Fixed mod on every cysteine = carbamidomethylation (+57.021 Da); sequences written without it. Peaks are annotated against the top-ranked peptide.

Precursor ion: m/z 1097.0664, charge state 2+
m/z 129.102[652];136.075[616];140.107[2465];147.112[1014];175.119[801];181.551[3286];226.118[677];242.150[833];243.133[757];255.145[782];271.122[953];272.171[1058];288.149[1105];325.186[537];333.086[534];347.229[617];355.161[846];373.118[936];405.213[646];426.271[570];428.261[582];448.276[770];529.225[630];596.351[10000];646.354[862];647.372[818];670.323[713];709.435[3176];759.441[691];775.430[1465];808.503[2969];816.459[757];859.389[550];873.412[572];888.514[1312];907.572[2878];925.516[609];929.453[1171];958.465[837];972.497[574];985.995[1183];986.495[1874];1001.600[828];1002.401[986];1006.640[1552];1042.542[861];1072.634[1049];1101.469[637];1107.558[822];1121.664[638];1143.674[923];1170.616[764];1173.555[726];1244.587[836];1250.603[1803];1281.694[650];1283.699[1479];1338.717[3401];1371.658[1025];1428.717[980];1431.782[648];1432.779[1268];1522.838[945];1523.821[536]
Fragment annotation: 175.119 (y1 +R), 272.171 (y2 +P), 428.261 (y4 +GV), 596.351 (y6 +PA), 709.435 (y7 +I), 808.503 (y8 +V), 907.572 (y9 +V), 1006.640 (y10 +V), 1121.664 (y11 +D), 1281.694 (y12 +C), 1338.717 (y13 +G), 242.150 (b2 +QL), 255.145 (y2-NH3), 226.118 (internal PAG), 325.186 (internal PAGV), 333.086 (internal GCD), 373.118 (internal PDC)
Top hit: QLPDCLKGCDVVVIPAGVPR
Match probability: 0.90
Close rivals: none
Modified residues: only the fixed ones
Bond coverage: 12 of 19
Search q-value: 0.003
Protein: Malate dehydrogenase, mitochondrial (MDH2, P40926)
Precursor neutral mass: 2192.118 Da

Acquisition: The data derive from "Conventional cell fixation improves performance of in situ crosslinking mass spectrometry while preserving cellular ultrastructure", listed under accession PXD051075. The study's record names Escherichia coli and Homo sapiens. Conditions of this sample: strain: A549; material: cells; treatment: no fixation; dose: 1 mM labeling reagent; time: 30 min labeling; medium: Ham's F-12K with 10% FBS. Proteolysis: trypsin. Precursors were fragmented using HCD; instrument: Orbitrap Eclipse.